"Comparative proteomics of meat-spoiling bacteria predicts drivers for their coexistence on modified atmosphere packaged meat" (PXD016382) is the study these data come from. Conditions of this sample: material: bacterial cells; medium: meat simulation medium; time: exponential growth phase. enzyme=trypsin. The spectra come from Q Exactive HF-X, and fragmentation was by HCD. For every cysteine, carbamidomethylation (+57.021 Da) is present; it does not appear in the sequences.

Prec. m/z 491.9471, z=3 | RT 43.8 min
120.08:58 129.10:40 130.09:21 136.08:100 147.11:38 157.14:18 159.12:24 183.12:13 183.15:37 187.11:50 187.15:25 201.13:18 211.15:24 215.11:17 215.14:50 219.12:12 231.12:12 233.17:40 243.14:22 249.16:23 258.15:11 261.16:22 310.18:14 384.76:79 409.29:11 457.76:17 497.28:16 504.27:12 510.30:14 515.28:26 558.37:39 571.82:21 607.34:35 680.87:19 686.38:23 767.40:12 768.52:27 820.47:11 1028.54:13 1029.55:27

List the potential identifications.
IFALN[Deamidated]SNRPLAEK 95%

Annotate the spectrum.
120.08 imm. F, 129.10 y1-H2O, 130.09 y1-NH3, 147.11 y1, 233.17 a2, 258.15 y2-H2O, 261.16 b2, 457.76 y8 2+, 515.28 y9 2+, 571.82 y10 2+, 607.34 y11 2+, 680.87 y12 2+, 1029.55 y9

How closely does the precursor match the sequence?
We calculate m/z 491.9402, so the error is +14.1 ppm.

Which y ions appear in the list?
y1, y8, y9, y10, y11 and y12.

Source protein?
Ribose-phosphate pyrophosphokinase (prs, A0AAW9JZW1, Carnobacterium maltaromaticum), residues 12 to 24.

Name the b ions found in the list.
b2.